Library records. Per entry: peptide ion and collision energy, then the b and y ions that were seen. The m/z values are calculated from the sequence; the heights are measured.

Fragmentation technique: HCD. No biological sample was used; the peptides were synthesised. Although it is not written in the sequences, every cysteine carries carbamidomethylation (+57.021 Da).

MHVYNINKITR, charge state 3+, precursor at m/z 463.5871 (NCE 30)
175.119, 26 = y1 | 259.176, 6 = y4^2+ | 269.107, 100 = b2 | 276.167, 30 = y2 | 316.198, 9 = y5^2+ |
323.144, 3 = b5^2+ | 368.175, 37 = b3 | 372.740, 5 = y6^2+ | 389.251, 62 = y3 | 429.761, 13 = y7^2+ |
511.293, 37 = y8^2+ | 517.346, 47 = y4 | 531.238, 7 = b4 | 557.297, 3 = b9^2+ | 560.827, 53 = y9^2+ |
629.357, 25 = y10^2+ | 631.389, 67 = y5 | 645.281, 39 = b5 | 744.473, 12 = y6 | 758.365, 12 = b6 |
858.516, 25 = y7 | 1021.579, 22 = y8

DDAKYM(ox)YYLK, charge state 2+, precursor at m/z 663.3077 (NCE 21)
147.113, 13 = y1 | 231.061, 5 = b2 | 260.197, 8 = y2 | 302.098, 4 = b3 | 423.260, 3 = y3 |
430.193, 4 = b4 | 452.181, 1 = b7^2+ | 512.762, 12 = y7^2+ | 533.713, 3 = b8^2+ | 548.281, 100 = y8^2+ |
586.324, 4 = y4 | 590.255, 1 = b9^2+ | 593.257, 3 = b5 | 605.794, 27 = y9^2+ | 733.359, 7 = y5 |
740.292, 3 = b6 | 896.422, 29 = y6 | 903.355, 4 = b7 | 1024.517, 5 = y7 | 1066.419, 6 = b8 |
1095.554, 1 = y8 | 1179.503, 11 = b9

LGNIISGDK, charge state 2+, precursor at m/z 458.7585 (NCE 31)
147.113, 25 = y1 | 171.113, 32 = b2 | 262.140, 5 = y2 | 285.156, 51 = b3 | 319.161, 16 = y3 |
398.240, 10 = b4 | 406.193, 59 = y4 | 519.277, 76 = y5 | 632.361, 29 = y6 | 746.404, 43 = y7 |
803.426, 100 = y8

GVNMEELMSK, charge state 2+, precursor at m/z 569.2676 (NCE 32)
147.113, 50 = y1 | 157.097, 61 = b2 | 234.145, 55 = y2 | 271.140, 66 = b3 | 365.185, 42 = y3 |
478.269, 34 = y4 | 607.312, 51 = y5 | 736.355, 100 = y6 | 867.395, 67 = y7 | 981.438, 99 = y8

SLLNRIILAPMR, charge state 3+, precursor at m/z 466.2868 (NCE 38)
175.119, 67 = y1 | 201.123, 26 = b2 | 202.110, 8 = y3^2+ | 403.212, 32 = y3 | 474.249, 25 = y4 |
542.326, 28 = y9^2+ | 584.352, 34 = b5 | 587.333, 42 = y5 | 598.868, 100 = y10^2+ | 655.410, 7 = y11^2+ |
697.436, 10 = b6 | 700.417, 22 = y6 | 810.520, 7 = b7 | 813.502, 14 = y7

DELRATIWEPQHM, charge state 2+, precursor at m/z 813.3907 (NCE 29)
150.058, 1 = y1 | 245.077, 3 = b2 | 287.117, 100 = y2 | 358.161, 1 = b3 | 415.176, 4 = y3 |
493.259, 2 = b8^2+ | 512.229, 73 = y4 | 514.262, 5 = b4 | 557.780, 3 = b9^2+ | 585.299, 2 = b5 |
606.306, 2 = b10^2+ | 634.814, 1 = y10^2+ | 641.271, 7 = y5 | 670.336, 1 = b11^2+ | 686.347, 5 = b6 |
691.356, 21 = y11^2+ | 738.865, 33 = b12^2+ | 755.877, 12 = y12^2+ | 799.431, 16 = b7 | 827.350, 8 = y6 |
985.510, 16 = b8 | 1041.482, 1 = y8 | 1112.519, 2 = y9 | 1114.553, 66 = b9 | 1211.605, 2 = b10 |
1339.664, 25 = b11